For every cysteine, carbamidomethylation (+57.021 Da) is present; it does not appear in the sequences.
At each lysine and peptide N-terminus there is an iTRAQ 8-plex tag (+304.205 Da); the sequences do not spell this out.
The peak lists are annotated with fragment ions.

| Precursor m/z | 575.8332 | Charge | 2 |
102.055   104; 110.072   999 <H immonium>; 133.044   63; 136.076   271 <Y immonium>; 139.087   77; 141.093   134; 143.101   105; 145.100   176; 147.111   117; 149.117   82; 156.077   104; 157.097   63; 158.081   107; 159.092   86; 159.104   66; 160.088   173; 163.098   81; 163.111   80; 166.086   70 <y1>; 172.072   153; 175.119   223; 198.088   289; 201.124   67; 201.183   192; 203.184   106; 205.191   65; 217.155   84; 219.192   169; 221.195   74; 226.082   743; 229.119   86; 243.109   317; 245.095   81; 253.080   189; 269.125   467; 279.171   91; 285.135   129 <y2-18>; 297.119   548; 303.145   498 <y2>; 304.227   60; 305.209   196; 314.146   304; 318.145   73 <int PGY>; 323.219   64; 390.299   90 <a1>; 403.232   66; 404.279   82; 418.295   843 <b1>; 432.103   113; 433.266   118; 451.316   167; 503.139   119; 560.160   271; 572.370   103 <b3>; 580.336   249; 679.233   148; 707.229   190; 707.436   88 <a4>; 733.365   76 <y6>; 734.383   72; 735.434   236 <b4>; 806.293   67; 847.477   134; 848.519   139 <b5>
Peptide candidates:
1) LPGYIHF (confidence 95%)
Molecular formula: C50[13C]7H83N12[15N]O12
Calculated monoisotopic mass: 1149.6489 Da
Backbone bonds with an ion: 5 of 6
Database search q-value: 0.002
Taxon: Penaeus vannamei
Measured neutral mass: 1149.652 Da
Termini: one end was not made by the enzyme
Order not shown by the fragments: P2-G3

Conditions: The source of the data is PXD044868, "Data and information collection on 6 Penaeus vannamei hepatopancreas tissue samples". Sample organism: Penaeus vannamei. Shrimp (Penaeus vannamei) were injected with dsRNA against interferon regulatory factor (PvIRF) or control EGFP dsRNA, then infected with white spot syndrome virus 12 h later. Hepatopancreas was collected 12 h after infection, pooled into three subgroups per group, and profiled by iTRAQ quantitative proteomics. Sample conditions: material: hepatopancreas; treatment: white spot syndrome virus infection; time: 12 h post infection. Digestion of the proteins employed trypsin. The mass spectrometer used for acquisition was Q Exactive HF.